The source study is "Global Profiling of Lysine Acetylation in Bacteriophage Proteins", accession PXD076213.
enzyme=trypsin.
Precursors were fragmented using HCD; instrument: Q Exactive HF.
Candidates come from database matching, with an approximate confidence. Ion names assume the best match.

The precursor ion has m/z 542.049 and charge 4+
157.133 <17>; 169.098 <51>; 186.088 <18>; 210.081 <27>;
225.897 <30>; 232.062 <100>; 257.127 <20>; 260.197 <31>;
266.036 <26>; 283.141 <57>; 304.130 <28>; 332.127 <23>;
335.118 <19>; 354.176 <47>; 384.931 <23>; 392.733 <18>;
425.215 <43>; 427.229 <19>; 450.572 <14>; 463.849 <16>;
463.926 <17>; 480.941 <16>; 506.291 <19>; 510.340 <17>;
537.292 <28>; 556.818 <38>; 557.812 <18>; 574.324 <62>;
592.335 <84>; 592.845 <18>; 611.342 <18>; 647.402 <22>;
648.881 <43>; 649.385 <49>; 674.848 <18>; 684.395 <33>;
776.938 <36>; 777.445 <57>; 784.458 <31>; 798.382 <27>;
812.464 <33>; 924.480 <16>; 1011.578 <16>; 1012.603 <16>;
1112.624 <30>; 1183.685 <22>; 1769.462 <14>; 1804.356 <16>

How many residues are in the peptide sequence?
The peptide is 21 residues long.

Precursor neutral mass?
2164.167 Da, obtained as 4 × (m/z − 1.00728).

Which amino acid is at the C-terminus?
That is lysine (K).

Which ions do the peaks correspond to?
| m/z | ion |
|---|---|
| 592.335 | y11^2+ |
| 574.324 | y17^3+ |
| 283.141 | internal PAN |
| 777.445 | y15^2+ isotope |
| 169.098 | internal PA |
| 649.385 | y12^2+ isotope |
| 354.176 | internal PANA |
| 425.215 | internal PANAA |
| 648.881 | y12^2+ |
| 556.818 | y10^2+ |
| 776.938 | y15^2+ |
| 812.464 | y16^2+ |
| 684.395 | y13^2+ |
| 260.197 | y2 |
| 784.458 | y6 |
| 1112.624 | y10 |
| 304.130 | a3 |
| 798.382 | b8 |
| 332.127 | b3 |
| 1183.685 | y11 |
| 647.402 | y5 |
| 257.127 | internal ANA |
| 506.291 | y9^2+ |
| 186.088 | internal AN |
| 392.733 | y6^2+ |
| 510.340 | y4 |
| 1011.578 | y9 |

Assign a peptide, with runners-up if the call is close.
- (pyro)-QGYLPANAALATGAVHHHLIK (prob. 99%)